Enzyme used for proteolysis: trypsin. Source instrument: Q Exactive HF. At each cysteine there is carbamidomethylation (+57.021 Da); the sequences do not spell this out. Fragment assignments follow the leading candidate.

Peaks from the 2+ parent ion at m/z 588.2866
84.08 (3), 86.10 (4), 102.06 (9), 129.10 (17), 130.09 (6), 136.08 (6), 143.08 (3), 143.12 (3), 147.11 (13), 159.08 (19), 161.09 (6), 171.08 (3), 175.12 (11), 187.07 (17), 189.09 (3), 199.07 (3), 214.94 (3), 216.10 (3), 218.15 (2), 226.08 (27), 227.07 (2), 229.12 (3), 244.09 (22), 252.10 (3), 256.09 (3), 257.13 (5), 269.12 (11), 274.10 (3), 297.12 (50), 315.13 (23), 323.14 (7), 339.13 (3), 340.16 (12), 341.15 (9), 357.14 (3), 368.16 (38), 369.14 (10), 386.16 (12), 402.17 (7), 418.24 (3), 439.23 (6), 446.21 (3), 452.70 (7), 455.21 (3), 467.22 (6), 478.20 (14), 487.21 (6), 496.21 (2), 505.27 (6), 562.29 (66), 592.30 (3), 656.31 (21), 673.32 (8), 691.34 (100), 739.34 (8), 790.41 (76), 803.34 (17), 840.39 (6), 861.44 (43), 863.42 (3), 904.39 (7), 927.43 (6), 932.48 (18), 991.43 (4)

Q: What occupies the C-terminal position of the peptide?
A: That is arginine (R).

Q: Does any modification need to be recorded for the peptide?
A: The answer is no.

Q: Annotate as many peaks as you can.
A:
* 175.12 = y1
* 418.24 = y4
* 505.27 = y5
* 562.29 = y6
* 691.34 = y7
* 790.41 = y8
* 861.44 = y9
* 932.48 = y10
* 244.09 = b2
* 315.13 = b3
* 386.16 = b4
* 673.32 = y7-H2O
* 226.08 = b2-H2O
* 227.07 = b2-NH3
* 297.12 = b3-H2O
* 368.16 = b4-H2O
* 369.14 = b4-NH3
* 467.22 = b5-H2O
* 102.06 = a1
* 216.10 = a2
* 143.08 = internal-AA
* 229.12 = internal-VE
* 257.13 = internal-NAA

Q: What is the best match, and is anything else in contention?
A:
  ENAAVEGSSGVR	0.99
Likely interfering peptide: DASTM[+15.9949]GYM[+15.9949]AAK, 2+, precursor 589.25. Ions: y1 147.11, b2 187.07, y2 218.15, b3 274.10, y6 656.31, y7 803.34, y8 904.39, y9 991.43